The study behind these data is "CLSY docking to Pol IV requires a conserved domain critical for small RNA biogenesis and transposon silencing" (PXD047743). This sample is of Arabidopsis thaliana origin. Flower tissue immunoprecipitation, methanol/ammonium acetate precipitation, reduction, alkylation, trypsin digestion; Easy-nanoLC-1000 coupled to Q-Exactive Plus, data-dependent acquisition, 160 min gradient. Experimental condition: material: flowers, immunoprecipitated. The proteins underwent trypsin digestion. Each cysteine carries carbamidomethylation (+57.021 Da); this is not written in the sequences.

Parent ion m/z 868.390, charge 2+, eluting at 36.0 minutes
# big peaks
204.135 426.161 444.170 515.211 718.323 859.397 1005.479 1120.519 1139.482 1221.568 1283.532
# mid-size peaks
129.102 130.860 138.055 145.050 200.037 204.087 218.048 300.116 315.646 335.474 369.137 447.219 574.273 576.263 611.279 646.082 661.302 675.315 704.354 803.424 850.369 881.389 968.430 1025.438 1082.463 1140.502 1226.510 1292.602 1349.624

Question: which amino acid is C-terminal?
It is lysine (K).

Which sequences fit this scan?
{"(-17.03)-QTSSGATDSDVKENEGK": "very likely"}

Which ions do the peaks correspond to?
129.102 → y1-H2O+
204.135 → y2+
300.116 → b3+
369.137 → b4-H2O+
426.161 → b5-H2O+
444.170 → b5+
447.219 → y4+
515.211 → b6+
576.263 → y5+
611.279 → y11++
675.315 → y13++
704.354 → y6+
803.424 → y7+
1005.479 → y9+
1120.519 → y10+
1221.568 → y11+
1292.602 → y12+
1349.624 → y13+

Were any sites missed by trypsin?
Number missed: 1, directly after K12.

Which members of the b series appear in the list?
b3, b5 and b6.

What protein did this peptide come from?
Uncharacterized protein (C24_LOCUS18409, A0A5S9XU78), residues 190 to 206; the same sequence is also encoded elsewhere (other genes: 4).

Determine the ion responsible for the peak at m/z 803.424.
At m/z 803.424: y7+, corresponding to the last 7 residues (VKENEGK), charge 1+.